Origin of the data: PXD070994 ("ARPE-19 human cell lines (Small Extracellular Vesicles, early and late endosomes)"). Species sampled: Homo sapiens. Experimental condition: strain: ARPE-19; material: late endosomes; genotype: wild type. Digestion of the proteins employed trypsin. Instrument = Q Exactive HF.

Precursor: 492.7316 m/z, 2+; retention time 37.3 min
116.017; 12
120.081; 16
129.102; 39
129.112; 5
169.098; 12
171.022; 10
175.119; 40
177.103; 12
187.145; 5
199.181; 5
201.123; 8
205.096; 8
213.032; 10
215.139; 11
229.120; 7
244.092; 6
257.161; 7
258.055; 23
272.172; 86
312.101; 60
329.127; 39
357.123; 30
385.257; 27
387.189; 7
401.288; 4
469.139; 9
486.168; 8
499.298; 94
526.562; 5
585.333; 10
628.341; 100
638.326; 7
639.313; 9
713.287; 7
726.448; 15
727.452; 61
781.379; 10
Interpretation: C(cam)N(-nh3)VENLPR
Match confidence: 75%
Fragment assignments: 129.112 [Imm-R], 175.119 [y1], 201.123 [internal-VE-28], 229.120 [internal-VE], 244.092 [internal-EN], 258.055 [b2], 272.172 [y2], 329.127 [a3], 357.123 [b3], 385.257 [y3], 469.139 [b4-17], 486.168 [b4], 499.298 [y4], 628.341 [y5], 713.287 [b6]